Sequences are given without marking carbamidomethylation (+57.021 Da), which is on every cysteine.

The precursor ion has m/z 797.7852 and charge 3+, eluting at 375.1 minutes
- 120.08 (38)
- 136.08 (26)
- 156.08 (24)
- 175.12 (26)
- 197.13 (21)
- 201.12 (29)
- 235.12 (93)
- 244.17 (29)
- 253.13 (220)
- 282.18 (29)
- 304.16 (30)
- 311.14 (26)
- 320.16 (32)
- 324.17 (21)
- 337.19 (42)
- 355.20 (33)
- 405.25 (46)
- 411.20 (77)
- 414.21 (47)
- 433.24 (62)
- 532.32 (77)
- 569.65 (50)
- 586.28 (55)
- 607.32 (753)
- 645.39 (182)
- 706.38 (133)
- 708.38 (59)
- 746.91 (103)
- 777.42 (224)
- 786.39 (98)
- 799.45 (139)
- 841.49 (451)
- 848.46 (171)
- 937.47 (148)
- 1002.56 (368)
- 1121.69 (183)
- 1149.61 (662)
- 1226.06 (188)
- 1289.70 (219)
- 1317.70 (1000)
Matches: {"LVGYVILEDFPALIAAVPVSAPH": 0.99}
Mods: none
Formula: C115H179N25O30
Error: +3.7 ppm
Matched intensity: 70%
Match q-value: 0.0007
Neutral mass: 2390.334 Da
Peak labels: 1317.70 -> b12, 607.32 -> y6, 1149.61 -> b10, 1002.56 -> b9, 777.42 -> y8, 253.13 -> y2, 645.39 -> b6, 848.46 -> y9, 706.38 -> y7, 235.12 -> y2-H2O, 411.20 -> y4, 532.32 -> b5, 433.24 -> b4, 405.25 -> a4, 120.08 -> imm(F), 355.20 -> int. PVSA, 320.16 -> int. VGY, 304.16 -> y6++, 282.18 -> int. PAL, 136.08 -> imm(Y), 156.08 -> y1, 324.17 -> y3, 197.13 -> int. VP

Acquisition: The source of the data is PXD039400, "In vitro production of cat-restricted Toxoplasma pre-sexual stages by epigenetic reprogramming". Species in the dataset: Homo sapiens and Toxoplasma gondii RH. Sample conditions: strain: RH AP2XII-1 mAID / AP2XI-2 mAID; material: infected human foreskin fibroblast cells; genotype: AP2XII-1 and AP2XI-2 conditional double knockdown (auxin-inducible degron); treatment: indole-3-acetic acid (AP2 depletion); time: 48 h; medium: DMEM with 10% fetal bovine serum. Protease for the digest: trypsin. Source instrument: Q Exactive HF.